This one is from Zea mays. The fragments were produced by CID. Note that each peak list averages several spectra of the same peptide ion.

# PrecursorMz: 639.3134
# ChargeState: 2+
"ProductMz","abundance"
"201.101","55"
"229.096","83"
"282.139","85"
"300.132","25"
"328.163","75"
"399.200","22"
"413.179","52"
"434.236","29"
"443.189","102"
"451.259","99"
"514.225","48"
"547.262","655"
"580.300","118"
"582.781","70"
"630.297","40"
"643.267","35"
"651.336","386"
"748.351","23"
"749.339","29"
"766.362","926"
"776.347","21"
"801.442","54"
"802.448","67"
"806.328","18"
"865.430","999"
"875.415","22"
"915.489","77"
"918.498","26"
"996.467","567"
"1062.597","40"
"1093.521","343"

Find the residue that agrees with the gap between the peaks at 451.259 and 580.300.
Subtraction gives 129.041, which matches the residue mass of glutamate (E) (129.043).

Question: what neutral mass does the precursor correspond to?
By the relation M = (m/z − 1.00728) × 2, M is 1276.612 Da.

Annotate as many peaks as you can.
mz,ion
201.10,int. PM-CO
229.10,int. PM
282.14,b3
300.13,int. APM
328.16,int. PMV
399.20,int. APMV
413.18,b4
434.24,y3-NH3
443.19,int. PMVD
451.26,y3
514.23,int. PMVDA
547.26,y9^2
580.30,y4
582.78,y10^2
630.30,precursor-H2O^2
643.27,int. PMVDAE
651.34,y5
748.35,y6-H2O
749.34,y6-NH3
766.36,y6
865.43,y7
996.47,y8
1093.52,y9

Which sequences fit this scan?
[+42.0106]-AAPMVDAEYLR
Conf.: secure, 99%

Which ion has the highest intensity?
m/z 865.430 is due to y7, that is, the last 7 residues (VDAEYLR), charge 1+.

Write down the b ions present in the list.
b3 and b4.

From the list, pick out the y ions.
y3, y4, y5, y6, y7, y8, y9 and y10.